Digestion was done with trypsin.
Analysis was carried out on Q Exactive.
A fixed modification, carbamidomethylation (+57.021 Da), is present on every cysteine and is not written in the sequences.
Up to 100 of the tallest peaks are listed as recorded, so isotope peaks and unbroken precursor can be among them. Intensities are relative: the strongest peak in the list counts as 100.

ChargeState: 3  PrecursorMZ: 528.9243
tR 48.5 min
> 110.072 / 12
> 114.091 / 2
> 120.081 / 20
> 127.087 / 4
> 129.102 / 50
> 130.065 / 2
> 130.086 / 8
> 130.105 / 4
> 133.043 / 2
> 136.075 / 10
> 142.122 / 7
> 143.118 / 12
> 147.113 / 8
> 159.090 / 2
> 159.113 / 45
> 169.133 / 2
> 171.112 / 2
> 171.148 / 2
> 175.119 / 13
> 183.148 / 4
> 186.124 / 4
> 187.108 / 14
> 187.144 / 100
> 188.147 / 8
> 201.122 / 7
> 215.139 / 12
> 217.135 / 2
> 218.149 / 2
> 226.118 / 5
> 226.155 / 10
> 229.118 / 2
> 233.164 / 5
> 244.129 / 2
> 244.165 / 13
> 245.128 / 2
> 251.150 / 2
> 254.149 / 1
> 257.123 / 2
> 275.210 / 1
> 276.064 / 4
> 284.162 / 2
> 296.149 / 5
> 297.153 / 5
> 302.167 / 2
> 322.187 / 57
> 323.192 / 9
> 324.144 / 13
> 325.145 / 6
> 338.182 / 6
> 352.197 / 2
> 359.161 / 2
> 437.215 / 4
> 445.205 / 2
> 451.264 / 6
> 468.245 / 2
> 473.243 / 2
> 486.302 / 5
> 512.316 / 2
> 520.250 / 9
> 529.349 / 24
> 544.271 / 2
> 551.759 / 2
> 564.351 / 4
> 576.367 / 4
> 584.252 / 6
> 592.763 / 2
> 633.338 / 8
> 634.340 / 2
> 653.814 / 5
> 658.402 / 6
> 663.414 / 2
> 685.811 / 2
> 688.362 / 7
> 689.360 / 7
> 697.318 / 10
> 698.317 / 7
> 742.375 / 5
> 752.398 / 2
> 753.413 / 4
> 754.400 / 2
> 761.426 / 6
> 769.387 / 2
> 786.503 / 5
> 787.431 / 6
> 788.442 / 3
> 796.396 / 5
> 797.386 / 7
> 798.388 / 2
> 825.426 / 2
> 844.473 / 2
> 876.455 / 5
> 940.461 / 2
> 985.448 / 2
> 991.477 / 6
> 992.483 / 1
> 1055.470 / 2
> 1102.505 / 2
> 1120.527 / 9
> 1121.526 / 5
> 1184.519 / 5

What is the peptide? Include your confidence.
TISVEDDKIM[Oxidation]DFR (99%)

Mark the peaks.
120.081 Imm-F | 175.119 y1 | 187.144 a2 | 188.147 a2 M+1 | 215.139 b2 | 284.162 b3-H2O | 302.167 b3 | 322.187 y2 | 323.192 y2 M+1 | 437.215 y3 | 520.250 y4-CH4SO | 584.252 y4 | 592.763 y9++ | 633.338 y5-CH4SO | 634.340 y5-CH4SO M+1 | 653.814 y11-CH4SO++ | 685.811 y11++ | 697.318 b12-NH3++ | 761.426 y6-CH4SO | 825.426 y6 | 876.455 y7-CH4SO | 940.461 y7 | 991.477 y8-CH4SO | 992.483 y8-CH4SO M+1 | 1055.470 y8 | 1120.527 y9-CH4SO | 1121.526 y9-CH4SO M+1 | 1184.519 y9

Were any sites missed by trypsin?
Missed cleavages: 1; C-terminal to K8.

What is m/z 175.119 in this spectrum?
m/z 175.119 corresponds to y1, i.e. the last residue (R), charge 1+.

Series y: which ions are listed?
y1, y2, y3, y4, y6, y7, y8, y9 and y11.